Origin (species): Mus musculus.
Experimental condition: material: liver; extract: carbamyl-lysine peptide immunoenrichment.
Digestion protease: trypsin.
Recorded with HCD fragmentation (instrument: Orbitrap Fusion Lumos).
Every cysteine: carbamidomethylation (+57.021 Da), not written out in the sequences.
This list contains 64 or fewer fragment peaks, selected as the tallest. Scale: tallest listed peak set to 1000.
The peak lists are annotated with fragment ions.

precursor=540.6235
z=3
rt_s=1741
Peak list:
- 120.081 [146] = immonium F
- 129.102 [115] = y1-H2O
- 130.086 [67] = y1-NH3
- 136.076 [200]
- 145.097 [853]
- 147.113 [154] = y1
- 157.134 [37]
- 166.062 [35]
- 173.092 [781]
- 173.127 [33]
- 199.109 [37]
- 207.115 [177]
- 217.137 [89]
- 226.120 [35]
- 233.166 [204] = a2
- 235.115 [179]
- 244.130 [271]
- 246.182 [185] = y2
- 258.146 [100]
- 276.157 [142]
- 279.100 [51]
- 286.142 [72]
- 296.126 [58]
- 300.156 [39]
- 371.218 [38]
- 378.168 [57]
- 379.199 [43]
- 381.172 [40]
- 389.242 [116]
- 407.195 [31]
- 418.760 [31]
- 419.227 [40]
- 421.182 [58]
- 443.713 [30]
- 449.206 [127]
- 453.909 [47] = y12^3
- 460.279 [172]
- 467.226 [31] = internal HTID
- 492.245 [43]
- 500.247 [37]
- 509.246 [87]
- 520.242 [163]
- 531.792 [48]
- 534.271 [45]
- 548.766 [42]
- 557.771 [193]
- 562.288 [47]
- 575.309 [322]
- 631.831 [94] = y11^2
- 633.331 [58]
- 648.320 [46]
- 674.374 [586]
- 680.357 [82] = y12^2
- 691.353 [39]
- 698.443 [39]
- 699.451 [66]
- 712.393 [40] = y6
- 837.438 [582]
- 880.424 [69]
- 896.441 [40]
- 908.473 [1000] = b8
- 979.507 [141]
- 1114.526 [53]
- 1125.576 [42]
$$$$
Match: FIPHENGIHTIDVK (prob. 90%)
Modified residues: none
Formula: C74H114N20O21
Intensity explained: 24%
Bonds covered: 5 of 13
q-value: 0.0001
Observed mass: 1618.849 Da